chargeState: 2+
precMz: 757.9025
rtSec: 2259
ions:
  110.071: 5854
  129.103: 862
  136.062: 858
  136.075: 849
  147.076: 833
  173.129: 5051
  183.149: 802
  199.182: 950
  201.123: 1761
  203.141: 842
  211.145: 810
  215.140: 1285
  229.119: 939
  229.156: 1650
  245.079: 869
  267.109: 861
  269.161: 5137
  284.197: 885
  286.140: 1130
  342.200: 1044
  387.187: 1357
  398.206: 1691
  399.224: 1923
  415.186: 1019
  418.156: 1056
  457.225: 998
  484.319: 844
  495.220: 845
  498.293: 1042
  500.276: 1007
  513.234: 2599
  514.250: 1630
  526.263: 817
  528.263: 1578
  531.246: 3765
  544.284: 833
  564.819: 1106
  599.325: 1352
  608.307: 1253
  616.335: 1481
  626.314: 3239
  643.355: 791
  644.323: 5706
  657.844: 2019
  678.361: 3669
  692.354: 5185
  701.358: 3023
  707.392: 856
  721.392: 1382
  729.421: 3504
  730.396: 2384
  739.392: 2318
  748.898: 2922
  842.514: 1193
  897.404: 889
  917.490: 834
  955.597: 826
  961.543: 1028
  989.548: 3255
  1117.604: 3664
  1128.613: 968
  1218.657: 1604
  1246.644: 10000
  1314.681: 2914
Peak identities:
- 269.161: y2 +HL
- 398.206: y3 +E
- 526.263: y4 +Q
- 1128.613: y9
- 1314.681: y11 +GE
- 657.844: y11++
- 201.123: b2 +TV
- 387.187: b4 +GE
- 989.548: b9
- 1117.604: b10 +Q
- 1246.644: b11 +E
- 692.354: b12++ +H
- 173.129: a2
- 961.543: a9
- 1218.657: a11
- 748.898: precursor-H2O++
- 267.109: internal-EH
- 286.140: internal-VGE
- 110.071: immonium H
- 136.075: immonium Y
Peptide candidates:
- TVGEAVRYIQEHL 0.98
Mods: none
Theoretical neutral mass: 1513.7889 Da
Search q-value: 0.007
Neutral mass: 1513.790 Da
Order taken from the database: T1-V2, G3-E4, A5-I9

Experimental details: Sample conditions: organism: Desulfofundulus kuznetsovii; strain: TPOSR; material: cells; genotype: wild type; treatment: electron donor: lactate (control); dose: 20 mM; time: mid-exponential phase; setting: 55 °C. Protease for the digest: trypsin. Precursors were fragmented using HCD; instrument: Orbitrap Exploris 480.